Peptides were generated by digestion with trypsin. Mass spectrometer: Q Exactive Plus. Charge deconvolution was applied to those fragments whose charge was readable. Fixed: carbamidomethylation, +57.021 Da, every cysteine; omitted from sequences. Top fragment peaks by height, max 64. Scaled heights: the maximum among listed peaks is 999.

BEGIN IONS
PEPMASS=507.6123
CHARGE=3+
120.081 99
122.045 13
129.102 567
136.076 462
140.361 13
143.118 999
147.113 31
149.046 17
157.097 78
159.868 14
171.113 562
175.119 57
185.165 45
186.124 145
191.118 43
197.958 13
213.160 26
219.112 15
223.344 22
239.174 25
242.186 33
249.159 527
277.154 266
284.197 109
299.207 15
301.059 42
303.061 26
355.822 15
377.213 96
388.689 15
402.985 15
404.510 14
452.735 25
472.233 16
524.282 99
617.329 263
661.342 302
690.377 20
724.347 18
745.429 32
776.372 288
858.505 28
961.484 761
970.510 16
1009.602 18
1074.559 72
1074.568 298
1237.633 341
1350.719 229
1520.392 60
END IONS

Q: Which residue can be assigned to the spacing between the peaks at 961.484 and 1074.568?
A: Peak-to-peak difference 113.084; matches leucine or isoleucine (L/I), residue mass 113.084.

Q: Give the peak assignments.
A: 175.119 = y1 +R, 377.213 = y3 +TT, 524.282 = y4 +F, 661.342 = y5 +H, 776.372 = y6 +D, 388.689 = y6²⁺, 452.735 = y7²⁺ +K, 961.484 = y8 +G, 1074.568 = y9 +I, 1237.633 = y10 +Y, 1350.719 = y11 +L, 171.113 = b2 +AV, 284.197 = b3 +L, 143.118 = a2, 185.165 = int VL-CO, 186.124 = int GK, 213.160 = int VL, 249.159 = int LY-CO, 277.154 = int LY, 299.207 = int IGK, 120.081 = Imm-F, 136.076 = Imm-Y

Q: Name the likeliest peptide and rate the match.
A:
1) AVLYIGKDHFTTR (almost certain)

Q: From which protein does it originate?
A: Large ribosomal subunit protein uL18 (rpl18p, A0A060HR24), residues 98 to 110.